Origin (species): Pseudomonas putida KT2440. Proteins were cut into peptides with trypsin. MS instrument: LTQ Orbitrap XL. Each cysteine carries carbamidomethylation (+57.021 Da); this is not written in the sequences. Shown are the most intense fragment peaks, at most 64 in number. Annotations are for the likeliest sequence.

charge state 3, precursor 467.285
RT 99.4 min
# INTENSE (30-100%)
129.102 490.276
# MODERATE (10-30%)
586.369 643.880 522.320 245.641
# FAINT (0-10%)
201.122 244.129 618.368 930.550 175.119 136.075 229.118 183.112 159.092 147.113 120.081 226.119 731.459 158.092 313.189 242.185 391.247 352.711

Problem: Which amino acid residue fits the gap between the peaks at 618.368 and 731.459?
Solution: Difference 113.091, in line with leucine or isoleucine (L/I) (residue mass 113.084).

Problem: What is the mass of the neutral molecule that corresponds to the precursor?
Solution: First m/z − 1.00728, then × 3: 1398.833 Da.

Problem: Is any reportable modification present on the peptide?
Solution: None to report.

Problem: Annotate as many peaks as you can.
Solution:
175.119,y1 +R
490.276,y4 +PAF
245.641,y4++
618.368,y5 +K
731.459,y6 +L
930.550,y8 +AQ
522.320,y9++ +I
586.369,y10++ +K
391.247,y10+++
643.880,y11++ +D
229.118,b2 +LD
158.092,y1-NH3
201.122,a2
242.185,int(KI)
244.129,int(DK)
313.189,int(IAQ)
120.081,immonium F

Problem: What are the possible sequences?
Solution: LDKIAQLKPAFR (prob. 99%)